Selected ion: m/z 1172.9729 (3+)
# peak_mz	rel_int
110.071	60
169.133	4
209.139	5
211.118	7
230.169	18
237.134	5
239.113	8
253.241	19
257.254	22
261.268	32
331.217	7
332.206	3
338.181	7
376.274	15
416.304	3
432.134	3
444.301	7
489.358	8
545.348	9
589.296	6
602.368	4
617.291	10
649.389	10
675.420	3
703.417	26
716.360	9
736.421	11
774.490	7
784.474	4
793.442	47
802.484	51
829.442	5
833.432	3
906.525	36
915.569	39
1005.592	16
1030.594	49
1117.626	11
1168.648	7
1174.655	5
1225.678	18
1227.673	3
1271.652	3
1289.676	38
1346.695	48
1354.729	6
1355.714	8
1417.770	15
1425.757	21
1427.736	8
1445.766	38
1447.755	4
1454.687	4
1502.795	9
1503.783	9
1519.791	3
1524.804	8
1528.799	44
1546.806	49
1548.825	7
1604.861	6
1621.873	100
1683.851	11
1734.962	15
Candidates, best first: {"(tmt)-TLTGTVIDSGDGVTHVIPVAEGYVIGSC(cam)IK(tmt)": "99%"}
Molecular formula: C150[13C]8H260N36[15N]2O49S | Error: +0.5 ppm | Explained intensity: 84% | Cleavages seen: 27 of 29 | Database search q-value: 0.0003 | Species: Mytilus galloprovincialis | Precursor neutral mass: 3515.897 Da
Labelled peaks: 376.274 = y1, 489.358 = y2, 649.389 = y3, 736.421 = y4, 793.442 = y5, 906.525 = y6, 1005.592 = y7, 1168.648 = y8, 1225.678 = y9, 1354.729 = y10, 1425.757 = y11, 1621.873 = y13, 1734.962 = y14, 331.217 = b1, 444.301 = b2, 545.348 = b3, 602.368 = b4, 703.417 = b5, 802.484 = b6, 915.569 = b7, 1030.594 = b8, 1117.626 = b9, 1174.655 = b10, 1289.676 = b11, 1346.695 = b12, 1445.766 = b13, 1546.806 = b14, 1604.861 = y13-NH3, 784.474 = b6-H2O, 1271.652 = b11-H2O, 1528.799 = b14-H2O, 833.432 = b15-H2O 2+, 416.304 = a2, 675.420 = a5, 774.490 = a6, 1417.770 = a13, 209.139 = int(HV-CO), 211.118 = int(TH-CO), 237.134 = int(HV), 239.113 = int(TH), 338.181 = int(VTH), 617.291 = int(PVAEGY), 110.071 = imm. H, 230.169 = intact tag

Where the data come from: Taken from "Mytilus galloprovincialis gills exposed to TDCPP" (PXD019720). Source organism: Mytilus galloprovincialis. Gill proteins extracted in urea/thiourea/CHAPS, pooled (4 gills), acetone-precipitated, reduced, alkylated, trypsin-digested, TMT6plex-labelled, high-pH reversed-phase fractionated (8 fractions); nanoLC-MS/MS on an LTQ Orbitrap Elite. Digestion enzyme: trypsin. The mass spectrometer used for acquisition was LTQ Orbitrap Elite.